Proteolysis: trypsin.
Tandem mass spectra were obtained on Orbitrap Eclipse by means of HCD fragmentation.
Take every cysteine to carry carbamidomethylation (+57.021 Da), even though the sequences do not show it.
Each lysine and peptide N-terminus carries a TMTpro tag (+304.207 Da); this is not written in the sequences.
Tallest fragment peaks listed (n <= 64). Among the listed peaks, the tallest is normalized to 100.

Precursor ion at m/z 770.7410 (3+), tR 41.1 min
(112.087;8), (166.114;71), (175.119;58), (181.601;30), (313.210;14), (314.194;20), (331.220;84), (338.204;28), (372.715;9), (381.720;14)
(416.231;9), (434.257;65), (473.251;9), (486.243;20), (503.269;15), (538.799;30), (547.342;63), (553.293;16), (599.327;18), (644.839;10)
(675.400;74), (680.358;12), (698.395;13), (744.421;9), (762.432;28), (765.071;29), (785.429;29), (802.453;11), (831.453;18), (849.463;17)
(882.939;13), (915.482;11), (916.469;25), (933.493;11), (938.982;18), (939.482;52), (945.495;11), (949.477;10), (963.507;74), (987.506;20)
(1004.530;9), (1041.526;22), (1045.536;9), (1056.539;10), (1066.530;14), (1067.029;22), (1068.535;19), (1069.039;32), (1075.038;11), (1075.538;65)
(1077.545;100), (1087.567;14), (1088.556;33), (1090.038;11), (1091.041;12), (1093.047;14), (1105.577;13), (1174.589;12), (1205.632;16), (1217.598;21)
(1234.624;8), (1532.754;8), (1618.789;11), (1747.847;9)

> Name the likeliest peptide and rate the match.
EIQSSNLETAMSVIGDRR, 0.99

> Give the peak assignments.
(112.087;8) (immonium R-NH3), (166.114;71) (y2^2+), (175.119;58) (y1), (181.601;30) (?), (313.210;14) (y2-H2O), (314.194;20) (y2-NH3), (331.220;84) (y2), (338.204;28) (?), (372.715;9) (?), (381.720;14) (?)
(416.231;9) (?), (434.257;65) (b1), (473.251;9) (?), (486.243;20) (y4-NH3), (503.269;15) (y4), (538.799;30) (?), (547.342;63) (b2), (553.293;16) (y10^2+), (599.327;18) (y5-NH3), (644.839;10) (?)
(675.400;74) (b3), (680.358;12) (?), (698.395;13) (y6-NH3), (744.421;9) (b4-H2O), (762.432;28) (b4), (765.071;29) (precursor-NH3^3+), (785.429;29) (y7-NH3), (802.453;11) (y7), (831.453;18) (b5-H2O), (849.463;17) (b5)
(882.939;13) (?), (915.482;11) (y8-H2O), (916.469;25) (y8-NH3), (933.493;11) (y8), (938.982;18) (y17^2+), (939.482;52) (?), (945.495;11) (b6-H2O), (949.477;10) (?), (963.507;74) (b6), (987.506;20) (y9-NH3)
(1004.530;9) (y9), (1041.526;22) (?), (1045.536;9) (?), (1056.539;10) (?), (1066.530;14) (?), (1067.029;22) (?), (1068.535;19) (?), (1069.039;32) (?), (1075.038;11) (?), (1075.538;65) (?)
(1077.545;100) (?), (1087.567;14) (y10-H2O), (1088.556;33) (y10-NH3), (1090.038;11) (?), (1091.041;12) (?), (1093.047;14) (?), (1105.577;13) (y10), (1174.589;12) (?), (1205.632;16) (b8), (1217.598;21) (y11-NH3)
(1234.624;8) (y11), (1532.754;8) (?), (1618.789;11) (y15-NH3), (1747.847;9) (?)

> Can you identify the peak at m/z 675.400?
m/z 675.400 = b3; the first 3 residues (EIQ), charge 1+.

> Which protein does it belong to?
Huntingtin-interacting protein K (Hypk, Q9CR41), residues 46 to 63.

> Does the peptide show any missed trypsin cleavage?
Cleavage did not occur after R17; the total is 1.

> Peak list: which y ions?
y1, y2, y4, y7, y8, y9, y10, y11 and y17.